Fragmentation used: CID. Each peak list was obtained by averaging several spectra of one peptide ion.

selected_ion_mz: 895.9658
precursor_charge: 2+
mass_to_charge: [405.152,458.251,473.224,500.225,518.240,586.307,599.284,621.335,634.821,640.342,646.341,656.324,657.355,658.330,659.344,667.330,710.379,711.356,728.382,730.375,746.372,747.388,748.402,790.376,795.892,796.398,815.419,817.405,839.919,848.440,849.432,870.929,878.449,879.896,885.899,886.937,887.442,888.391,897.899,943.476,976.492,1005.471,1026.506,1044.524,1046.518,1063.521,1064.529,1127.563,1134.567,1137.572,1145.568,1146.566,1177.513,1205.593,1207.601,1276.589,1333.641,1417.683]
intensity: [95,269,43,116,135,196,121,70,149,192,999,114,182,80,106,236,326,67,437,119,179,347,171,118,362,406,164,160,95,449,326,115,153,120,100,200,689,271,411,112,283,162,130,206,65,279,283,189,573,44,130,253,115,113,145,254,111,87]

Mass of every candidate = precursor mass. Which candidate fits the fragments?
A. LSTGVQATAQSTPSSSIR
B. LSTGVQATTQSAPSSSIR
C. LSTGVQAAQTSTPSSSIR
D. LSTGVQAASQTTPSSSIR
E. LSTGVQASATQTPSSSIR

D, peptide LSTGVQAASQTTPSSSIR.

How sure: very strong, 99%
Peak assignments:
| m/z | ion |
|---|---|
| 458.251 | b5 |
| 586.307 | b6 |
| 640.342 | b7-NH3 |
| 646.341 | y6 |
| 657.355 | b7 |
| 658.330 | y13-H2O²⁺ |
| 667.330 | y13²⁺ |
| 710.379 | b8-H2O |
| 711.356 | b8-NH3 |
| 728.382 | b8 |
| 730.375 | y7-NH3 |
| 747.388 | y7 |
| 748.402 | y7 iso1 |
| 795.892 | y16²⁺ |
| 796.398 | y16²⁺ iso1 |
| 815.419 | b9 |
| 848.440 | y8 |
| 849.432 | y8 iso1 |
| 886.937 | precursor-H2O²⁺ |
| 887.442 | precursor-NH3²⁺ |
| 943.476 | b10 |
| 976.492 | y9 |
| 1026.506 | b11-H2O |
| 1044.524 | b11 |
| 1046.518 | y10-NH3 |
| 1063.521 | y10 |
| 1064.529 | y10 iso1 |
| 1127.563 | b12-H2O |
| 1134.567 | y11 |
| 1145.568 | b12 |
| 1205.593 | y12 |
| 1333.641 | y13 |